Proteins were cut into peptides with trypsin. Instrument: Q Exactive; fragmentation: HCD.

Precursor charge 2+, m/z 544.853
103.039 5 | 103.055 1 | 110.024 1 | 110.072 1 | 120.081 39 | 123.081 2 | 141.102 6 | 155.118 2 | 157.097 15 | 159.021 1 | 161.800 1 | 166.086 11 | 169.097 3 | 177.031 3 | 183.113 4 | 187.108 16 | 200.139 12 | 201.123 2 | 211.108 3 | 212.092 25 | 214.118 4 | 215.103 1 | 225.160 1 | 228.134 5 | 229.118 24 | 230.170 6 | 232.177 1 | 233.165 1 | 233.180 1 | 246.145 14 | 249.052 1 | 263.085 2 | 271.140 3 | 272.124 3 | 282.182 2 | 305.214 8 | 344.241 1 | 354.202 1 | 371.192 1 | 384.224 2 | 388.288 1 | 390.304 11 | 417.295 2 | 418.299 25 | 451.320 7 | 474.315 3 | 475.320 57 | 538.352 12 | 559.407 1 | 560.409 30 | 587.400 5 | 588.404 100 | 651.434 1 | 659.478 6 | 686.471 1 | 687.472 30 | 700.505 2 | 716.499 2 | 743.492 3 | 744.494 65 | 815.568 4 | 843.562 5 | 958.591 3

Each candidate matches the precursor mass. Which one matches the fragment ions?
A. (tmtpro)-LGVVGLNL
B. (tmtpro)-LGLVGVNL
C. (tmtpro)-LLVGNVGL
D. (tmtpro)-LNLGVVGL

B, sequence (tmtpro)-LGLVGVNL.

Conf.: 99%
Peak labels: internal VG (157.097), internal VN (214.118), y2-H2O (228.134), y2-NH3 (229.118), y2 (246.145), internal GVN (271.140), whole tag (305.214), y4-H2O (384.224), a1 (390.304), b1 (418.299), b2 (475.320), a3 (560.409), b3 (588.404), a4 (659.478), b4 (687.472), a5 (716.499), b5 (744.494), a6 (815.568), b6 (843.562)